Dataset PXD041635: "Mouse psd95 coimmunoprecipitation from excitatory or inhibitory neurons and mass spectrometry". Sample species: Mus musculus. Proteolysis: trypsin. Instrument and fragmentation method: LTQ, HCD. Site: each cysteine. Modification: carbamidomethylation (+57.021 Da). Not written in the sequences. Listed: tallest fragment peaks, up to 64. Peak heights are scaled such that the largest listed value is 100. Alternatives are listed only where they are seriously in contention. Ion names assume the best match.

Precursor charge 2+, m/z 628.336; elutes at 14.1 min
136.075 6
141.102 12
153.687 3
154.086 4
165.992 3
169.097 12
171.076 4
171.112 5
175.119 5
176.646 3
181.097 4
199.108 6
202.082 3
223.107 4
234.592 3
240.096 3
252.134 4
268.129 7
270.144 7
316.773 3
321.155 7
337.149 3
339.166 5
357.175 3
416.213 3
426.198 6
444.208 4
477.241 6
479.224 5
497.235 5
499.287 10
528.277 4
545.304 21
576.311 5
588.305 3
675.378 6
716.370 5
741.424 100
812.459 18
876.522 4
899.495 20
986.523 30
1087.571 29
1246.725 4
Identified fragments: 141.102 [a2] | 169.097 [b2] | 171.112 [internal PT-CO] | 175.119 [y1] | 181.097 [internal PT-H2O] | 199.108 [internal PT] | 252.134 [b3-H2O] | 270.144 [b3] | 339.166 [b4-H2O] | 357.175 [b4] | 416.213 [a5] | 426.198 [b5-H2O] | 444.208 [b5] | 497.235 [b6-H2O] | 528.277 [y5-NH3] | 545.304 [y5] | 741.424 [y7] | 812.459 [y8] | 899.495 [y9] | 986.523 [y10] | 1087.571 [y11]
Call: APTSSAPVPATTR
Assignment confidence: 99%
Runners-up: none
Modifications: none
Formula: C53H90N16O19
Calculated monoisotopic mass: 1254.6568 Da
Intensity explained: 75%
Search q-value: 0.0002
Protein: Dendrin (Ddn, Q80TS7)
Organism: Mus musculus